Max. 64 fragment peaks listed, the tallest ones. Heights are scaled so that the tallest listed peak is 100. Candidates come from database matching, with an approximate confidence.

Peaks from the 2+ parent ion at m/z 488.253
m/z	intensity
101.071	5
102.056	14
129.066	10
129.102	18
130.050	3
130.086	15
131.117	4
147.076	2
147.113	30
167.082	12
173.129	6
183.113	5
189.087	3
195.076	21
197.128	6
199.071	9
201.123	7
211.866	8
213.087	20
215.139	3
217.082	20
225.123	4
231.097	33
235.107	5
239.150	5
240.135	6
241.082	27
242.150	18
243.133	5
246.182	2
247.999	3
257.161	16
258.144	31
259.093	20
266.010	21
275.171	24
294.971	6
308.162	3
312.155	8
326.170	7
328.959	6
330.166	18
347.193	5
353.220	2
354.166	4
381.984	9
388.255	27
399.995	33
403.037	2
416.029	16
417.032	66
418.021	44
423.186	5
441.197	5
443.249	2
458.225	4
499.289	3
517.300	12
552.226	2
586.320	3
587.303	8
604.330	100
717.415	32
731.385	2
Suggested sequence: EEISELQK [99%]
PTMs: none; Molecular formula: C41H70N10O17; Calculated monoisotopic mass: 974.4920 Da; Matched intensity: 62%; Cleavages seen: 6 of 7; From protein: Peptide chain release factor 1 (prfA, P45872); Neutral mass: 974.491 Da; Residues the ladder does not order: none
Fragment matches: 101.071 Imm-Q, 102.056 a1, 129.102 y1-H2O, 130.086 y1-NH3, 147.113 y1, 173.129 int IS-CO, 183.113 int IS-H2O, 189.087 int SE-CO, 199.071 int SE-H2O, 201.123 int IS, 215.139 int EI-CO, 217.082 int SE, 225.123 int EI-H2O, 231.097 a2, 241.082 b2-H2O, 242.150 int LQ, 243.133 int EI, 257.161 y2-H2O, 258.144 y2-NH3, 259.093 b2, 275.171 y2, 312.155 int EIS-H2O, 330.166 int EIS, 354.166 b3-H2O, 388.255 y3, 441.197 b4-H2O, 443.249 int ISEL, 458.225 int SELQ, 499.289 y4-H2O, 517.300 y4, 586.320 y5-H2O, 587.303 y5-NH3, 604.330 y5, 717.415 y6

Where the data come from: The sample derives from Bacillus subtilis subsp. subtilis str. 168. Experimental condition: strain: 168. The proteins were cleaved with trypsin. The peptides were measured on Q Exactive.